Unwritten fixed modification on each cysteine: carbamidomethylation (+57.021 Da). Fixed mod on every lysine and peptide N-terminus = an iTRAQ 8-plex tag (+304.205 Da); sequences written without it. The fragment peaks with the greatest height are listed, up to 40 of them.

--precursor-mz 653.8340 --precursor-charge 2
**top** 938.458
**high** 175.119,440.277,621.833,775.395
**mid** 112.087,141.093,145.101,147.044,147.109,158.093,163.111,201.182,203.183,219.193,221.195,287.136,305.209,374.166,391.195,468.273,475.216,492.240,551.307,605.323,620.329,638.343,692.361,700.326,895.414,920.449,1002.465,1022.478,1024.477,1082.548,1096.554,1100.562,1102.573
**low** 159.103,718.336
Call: YM[Oxidation]SITSER [confident]
PTMs: oxidation on M2
Elemental formula: C48[13C]7H91N14[15N]O19S
Intensity explained: 48%
Bonds covered: 6 of 7
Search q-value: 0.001
Precursor neutral mass: 1305.653 Da
Order taken from the database: S6-E7
Peak labels:
| m/z | ion |
|---|---|
| 112.087 | immonium R-NH3 |
| 158.093 | y1-NH3 |
| 175.119 | y1 |
| 287.136 | y2-NH3 |
| 374.166 | y3-NH3 |
| 391.195 | y3 |
| 440.277 | a1 |
| 468.273 | b1 |
| 475.216 | y4-NH3 |
| 492.240 | y4 |
| 605.323 | y5 |
| 621.833 | precursor-CH4SO++ |
| 638.343 | b3-CH4SO |
| 692.361 | y6 |
| 775.395 | y7-CH4SO |

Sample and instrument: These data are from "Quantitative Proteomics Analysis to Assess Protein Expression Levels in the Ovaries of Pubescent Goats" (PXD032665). The specimen is from Capra hircus. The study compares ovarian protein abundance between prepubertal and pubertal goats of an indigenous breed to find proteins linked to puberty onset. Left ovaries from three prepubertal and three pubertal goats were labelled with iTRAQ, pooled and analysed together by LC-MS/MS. The proteins were cleaved with trypsin. Acquired on Q Exactive HF.